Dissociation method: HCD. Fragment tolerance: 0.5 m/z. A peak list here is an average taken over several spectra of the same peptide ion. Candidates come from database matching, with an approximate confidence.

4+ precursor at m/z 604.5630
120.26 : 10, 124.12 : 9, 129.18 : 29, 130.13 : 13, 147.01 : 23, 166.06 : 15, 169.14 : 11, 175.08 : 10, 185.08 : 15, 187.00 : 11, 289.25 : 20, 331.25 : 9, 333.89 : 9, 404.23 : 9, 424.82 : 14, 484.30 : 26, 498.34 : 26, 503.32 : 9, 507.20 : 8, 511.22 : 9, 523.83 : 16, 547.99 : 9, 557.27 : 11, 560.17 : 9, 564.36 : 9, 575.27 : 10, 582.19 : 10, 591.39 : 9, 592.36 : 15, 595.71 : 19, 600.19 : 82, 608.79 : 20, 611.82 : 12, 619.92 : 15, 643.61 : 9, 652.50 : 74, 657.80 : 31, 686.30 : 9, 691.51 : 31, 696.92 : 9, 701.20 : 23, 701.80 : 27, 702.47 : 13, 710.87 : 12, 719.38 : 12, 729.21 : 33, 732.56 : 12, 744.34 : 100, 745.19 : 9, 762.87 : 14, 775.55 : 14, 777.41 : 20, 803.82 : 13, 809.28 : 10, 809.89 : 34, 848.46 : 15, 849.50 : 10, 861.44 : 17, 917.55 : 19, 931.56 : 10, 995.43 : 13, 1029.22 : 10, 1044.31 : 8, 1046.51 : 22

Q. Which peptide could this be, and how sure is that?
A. ETITHHFFVSGIGQEKTVDAAK
Estimated confidence: 99%

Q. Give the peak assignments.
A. 147.01 y(1) | 289.25 y(3) | 404.23 y(4) | 503.32 y(5) | 732.56 y(7) | 861.44 y(8) | 1046.51 y(10) | 523.83 y(10) 2+ | 608.79 y(12) 2+ | 652.50 y(13) 2+ | 701.80 y(14) 2+ | 775.55 y(15) 2+ | 917.55 y(17) 2+ | 657.80 y(18) 3+ | 691.51 y(19) 3+ | 729.21 y(20) 3+ | 582.19 b(5) | 719.38 b(6) | 507.20 b(8) 2+ | 995.43 b(8)-H2O | 619.92 b(11)-H2O 2+

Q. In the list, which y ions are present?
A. y1, y3, y4, y5, y7, y8, y10, y12, y13, y14, y15, y17, y18, y19 and y20.

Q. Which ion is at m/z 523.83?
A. At m/z 523.83 the ion is y(10) 2+, which denotes the last 10 residues (GQEKTVDAAK), charge 2+.

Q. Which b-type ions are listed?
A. b5, b6 and b8.